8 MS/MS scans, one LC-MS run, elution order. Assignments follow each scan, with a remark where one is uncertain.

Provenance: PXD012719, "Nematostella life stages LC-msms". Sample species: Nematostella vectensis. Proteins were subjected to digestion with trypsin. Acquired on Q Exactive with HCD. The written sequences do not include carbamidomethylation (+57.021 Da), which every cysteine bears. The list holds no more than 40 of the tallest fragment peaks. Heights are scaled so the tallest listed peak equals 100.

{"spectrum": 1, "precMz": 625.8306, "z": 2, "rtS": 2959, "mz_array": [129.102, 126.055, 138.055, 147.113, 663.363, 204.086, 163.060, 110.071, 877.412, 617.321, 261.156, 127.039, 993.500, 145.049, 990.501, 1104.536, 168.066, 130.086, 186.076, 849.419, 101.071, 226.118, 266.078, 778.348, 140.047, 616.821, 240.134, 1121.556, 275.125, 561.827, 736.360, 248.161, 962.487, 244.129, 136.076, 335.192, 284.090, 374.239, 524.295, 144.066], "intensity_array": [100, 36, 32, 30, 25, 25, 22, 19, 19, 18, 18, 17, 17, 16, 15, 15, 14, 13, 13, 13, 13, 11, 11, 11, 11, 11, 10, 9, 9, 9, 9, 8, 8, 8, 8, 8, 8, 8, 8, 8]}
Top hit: KQGSLSGAWSTK isolated at M+1
Confidence: 99%
Runners-up: nothing close
Fragment annotation: 147.113 (y1), 248.161 (y2), 335.192 (y3), 736.360 (y7), 993.500 (y10), 1121.556 (y11), 129.102 (y1-H2O), 130.086 (y1-NH3), 1104.536 (y11-NH3), 240.134 (b2-NH3), 616.821 (parent-NH3++), 101.071 (imm(Q)), 617.321 (parent-NH3++ iso1)
Another precursor seems to contribute: RNEYQSVLNK, charge 2, m/z 625.83; its peaks: 261.156 (y2), 374.239 (y3), 778.348 (b6), 877.412 (b7), 990.501 (b8)

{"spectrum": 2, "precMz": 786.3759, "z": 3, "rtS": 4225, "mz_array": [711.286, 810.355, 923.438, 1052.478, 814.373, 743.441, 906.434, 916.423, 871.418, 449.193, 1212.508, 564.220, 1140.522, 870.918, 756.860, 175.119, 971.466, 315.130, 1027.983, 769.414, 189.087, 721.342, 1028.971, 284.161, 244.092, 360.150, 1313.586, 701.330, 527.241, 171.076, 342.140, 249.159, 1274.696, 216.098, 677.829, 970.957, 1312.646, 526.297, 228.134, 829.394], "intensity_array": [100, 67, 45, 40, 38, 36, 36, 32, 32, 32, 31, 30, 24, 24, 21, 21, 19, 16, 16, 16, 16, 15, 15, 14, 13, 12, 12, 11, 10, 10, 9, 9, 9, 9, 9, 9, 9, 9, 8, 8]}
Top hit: TSLNEALDASTLSHSQNSGGGPGR isolated at M+1
Confidence: 99%
Runners-up: nothing close
Fragment annotation: 175.119 (y1), 701.330 (y8), 829.394 (y9), 916.423 (y10), 527.241 (y11++), 1140.522 (y12), 677.829 (y14++), 721.342 (y15++), 756.860 (y16++), 814.373 (y17++), 870.918 (y18++), 906.434 (y19++), 970.957 (y20++), 1027.983 (y21++), 189.087 (b2), 171.076 (b2-H2O), 284.161 (b3-H2O), 315.130 (int(NEA)), 871.418 (y18++ iso1), 971.466 (y20++ iso1)

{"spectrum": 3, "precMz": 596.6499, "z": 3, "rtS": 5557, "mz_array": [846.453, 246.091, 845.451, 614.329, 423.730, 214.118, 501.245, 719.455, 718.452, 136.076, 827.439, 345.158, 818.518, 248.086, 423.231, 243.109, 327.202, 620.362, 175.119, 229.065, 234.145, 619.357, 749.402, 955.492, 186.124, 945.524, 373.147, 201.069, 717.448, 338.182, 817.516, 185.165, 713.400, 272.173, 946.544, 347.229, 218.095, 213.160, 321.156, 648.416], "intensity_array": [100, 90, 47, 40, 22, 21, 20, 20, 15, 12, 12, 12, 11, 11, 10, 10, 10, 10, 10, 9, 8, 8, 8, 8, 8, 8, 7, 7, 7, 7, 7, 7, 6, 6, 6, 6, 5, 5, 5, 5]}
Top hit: GGVIVANGYQNVIYYR isolated at M+2
Confidence: 95%
Runners-up: nothing close
Fragment annotation: 175.119 (y1), 338.182 (y2), 501.245 (y3), 614.329 (y4), 713.400 (y5), 827.439 (y6), 955.492 (y7), 214.118 (b3), 327.202 (b4), 321.156 (y2-NH3), 186.124 (a3), 243.109 (int(ANG)), 136.076 (imm(Y))

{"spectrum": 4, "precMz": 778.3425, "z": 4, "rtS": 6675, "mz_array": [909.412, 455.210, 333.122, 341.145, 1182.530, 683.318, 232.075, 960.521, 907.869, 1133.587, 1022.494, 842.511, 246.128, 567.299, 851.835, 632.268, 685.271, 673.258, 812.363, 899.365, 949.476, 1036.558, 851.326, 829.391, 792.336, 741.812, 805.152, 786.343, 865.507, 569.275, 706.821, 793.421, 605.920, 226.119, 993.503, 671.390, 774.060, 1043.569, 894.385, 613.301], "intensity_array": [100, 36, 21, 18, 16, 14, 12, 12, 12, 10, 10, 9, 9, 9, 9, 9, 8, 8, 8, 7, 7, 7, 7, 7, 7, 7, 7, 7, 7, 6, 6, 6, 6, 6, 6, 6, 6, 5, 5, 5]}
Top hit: CATPQDLMNMQHCNLLCLPENYQMK isolated at M+1
Confidence: 95%
Runners-up: nothing close
Fragment annotation: 569.275 (y4), 683.318 (y5), 812.363 (y6), 909.412 (y7), 455.210 (y7++), 1022.494 (y8), 1182.530 (y9), 232.075 (b2), 333.122 (b3), 673.258 (b6), 786.343 (b7), 851.326 (b14++), 907.869 (b15++), 899.365 (b8-H2O), 226.119 (int(PQ)), 341.145 (int(PQD)), 632.268 (int(PENYQ))

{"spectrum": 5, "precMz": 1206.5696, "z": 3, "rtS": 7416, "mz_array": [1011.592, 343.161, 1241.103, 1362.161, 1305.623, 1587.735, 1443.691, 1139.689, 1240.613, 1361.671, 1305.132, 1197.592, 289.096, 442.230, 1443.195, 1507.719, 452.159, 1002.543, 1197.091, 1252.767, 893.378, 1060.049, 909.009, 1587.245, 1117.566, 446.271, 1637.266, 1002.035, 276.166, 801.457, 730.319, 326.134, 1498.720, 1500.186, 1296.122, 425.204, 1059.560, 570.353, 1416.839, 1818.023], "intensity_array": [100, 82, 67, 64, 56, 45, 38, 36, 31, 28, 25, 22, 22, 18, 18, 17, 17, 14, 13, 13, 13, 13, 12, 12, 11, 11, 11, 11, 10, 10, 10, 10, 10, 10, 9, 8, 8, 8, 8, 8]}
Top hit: VNEVCQYLESCDDADLCQ(deam)YIKPIQNIAVTR isolated at M+2
Confidence: 60%
Runners-up: VNEVCQYLESCDDADLCQYIKPIQNIAVTR isolated at M+3, probability 25%
A deamidated peptide is hard to tell from a heavier isotope of the unmodified one.
Fragment annotation, taking the likeliest candidate: 276.166 (y2), 446.271 (y4), 801.457 (y7), 1011.592 (y9), 1139.689 (y10), 570.353 (y10++), 1252.767 (y11), 1818.023 (y15), 1002.543 (y17++), 1060.049 (y18++), 1117.566 (y19++), 1197.592 (y20++), 1241.103 (y21++), 1305.623 (y22++), 1362.161 (y23++), 1443.691 (y24++), 1507.719 (y25++), 1587.735 (y26++), 1637.266 (y27++), 343.161 (b3), 442.230 (b4), 730.319 (b6), 893.378 (b7), 1498.720 (y25-H2O++), 326.134 (b3-NH3), 425.204 (b4-NH3), 289.096 (int(CQ)), 452.159 (int(CQY))

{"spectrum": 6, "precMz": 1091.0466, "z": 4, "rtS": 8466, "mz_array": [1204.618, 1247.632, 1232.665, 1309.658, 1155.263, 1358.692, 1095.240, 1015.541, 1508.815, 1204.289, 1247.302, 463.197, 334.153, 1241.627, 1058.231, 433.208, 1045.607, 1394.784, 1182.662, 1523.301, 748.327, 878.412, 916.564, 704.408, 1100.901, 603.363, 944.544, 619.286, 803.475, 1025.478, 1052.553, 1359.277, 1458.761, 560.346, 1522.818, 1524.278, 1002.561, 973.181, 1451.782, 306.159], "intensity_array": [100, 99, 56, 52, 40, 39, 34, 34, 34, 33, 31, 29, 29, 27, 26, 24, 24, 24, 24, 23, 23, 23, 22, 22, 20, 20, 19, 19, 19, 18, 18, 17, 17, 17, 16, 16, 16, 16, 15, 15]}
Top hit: DGIFWEFYQQGASIAELNGNDDRHTVVLHELVTPIFAR isolated at M+3
Confidence: 65%
Runners-up: DGIFWEFYQQGASIAELN(deam)GNDDRHTVVLHELVTPIFAR isolated at M+2, probability 15%
A deamidated peptide is hard to tell from a heavier isotope of the unmodified one.
Fragment annotation, taking the likeliest candidate: 603.363 (y5), 704.408 (y6), 803.475 (y7), 916.564 (y8), 1045.607 (y9), 1182.662 (y10), 944.544 (y16++), 1358.692 (y24++), 1458.761 (y26++), 1522.818 (y28++), 1015.541 (y28+++), 1058.231 (y29+++), 1100.901 (y30+++), 1155.263 (y31+++), 1204.289 (y32+++), 1247.302 (y33+++), 433.208 (b4), 619.286 (b5), 748.327 (b6), 306.159 (int(FW-CO)), 334.153 (int(FW)), 463.197 (int(FWE)), 1204.618 (y32+++ iso1), 1247.632 (y33+++ iso1)

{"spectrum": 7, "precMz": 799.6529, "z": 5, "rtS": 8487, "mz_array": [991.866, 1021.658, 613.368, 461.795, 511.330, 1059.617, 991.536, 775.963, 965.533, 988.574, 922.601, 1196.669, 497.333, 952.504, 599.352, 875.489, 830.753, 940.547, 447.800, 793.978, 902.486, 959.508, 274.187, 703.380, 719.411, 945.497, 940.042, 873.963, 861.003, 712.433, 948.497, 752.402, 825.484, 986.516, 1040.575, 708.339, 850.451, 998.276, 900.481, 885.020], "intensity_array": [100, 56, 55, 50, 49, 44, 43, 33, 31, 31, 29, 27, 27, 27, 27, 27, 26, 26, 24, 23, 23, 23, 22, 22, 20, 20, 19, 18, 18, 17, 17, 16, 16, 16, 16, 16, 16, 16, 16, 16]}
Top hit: AGSKRPLLVVPPGAHFTEAWSAAVLGALHALYVPIEVR isolated at M+1
Confidence: 90%
Runners-up: nothing close
Fragment annotation: 274.187 (y2), 613.368 (y5), 712.433 (y6), 875.489 (y7), 988.574 (y8), 1059.617 (y9), 1196.669 (y10), 719.411 (y13++), 775.963 (y14++), 825.484 (y15++), 861.003 (y16++), 940.042 (y18++), 991.536 (y28+++), 922.601 (b9), 461.795 (b9++), 1021.658 (b10), 511.330 (b10++), 940.547 (y18++ iso1), 991.866 (y28+++ iso1)

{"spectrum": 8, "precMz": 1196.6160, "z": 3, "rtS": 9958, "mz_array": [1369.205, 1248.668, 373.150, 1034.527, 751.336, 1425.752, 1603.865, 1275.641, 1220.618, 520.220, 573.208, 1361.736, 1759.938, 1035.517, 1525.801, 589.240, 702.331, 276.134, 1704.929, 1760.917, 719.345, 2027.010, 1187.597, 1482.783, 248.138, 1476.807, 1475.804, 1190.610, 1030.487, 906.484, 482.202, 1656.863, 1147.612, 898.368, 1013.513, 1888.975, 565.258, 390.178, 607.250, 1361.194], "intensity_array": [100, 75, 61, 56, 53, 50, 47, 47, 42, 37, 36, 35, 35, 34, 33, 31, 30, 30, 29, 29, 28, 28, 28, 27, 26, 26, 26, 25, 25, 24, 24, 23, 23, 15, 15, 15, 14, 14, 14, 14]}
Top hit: QFNFSLIGIQGQDIHEGVQNLTLGLIWQMMR isolated at M+1
Confidence: 99%
Runners-up: nothing close
Fragment annotation: 565.258 (y4), 751.336 (y5), 1034.527 (y8), 1147.612 (y9), 1248.668 (y10), 1361.736 (y11), 1475.804 (y12), 1603.865 (y13), 1759.938 (y15), 1888.975 (y16), 1013.513 (y17++), 1369.205 (y24++), 1425.752 (y25++), 1525.801 (y27++), 276.134 (b2), 390.178 (b3), 1220.618 (b22++), 1275.641 (y22-NH3++), 373.150 (b3-NH3), 520.220 (b4-NH3), 607.250 (b5-NH3), 719.345 (b6-H2O), 248.138 (a2), 1190.610 (parent-NH3+++), 1476.807 (y12 iso1)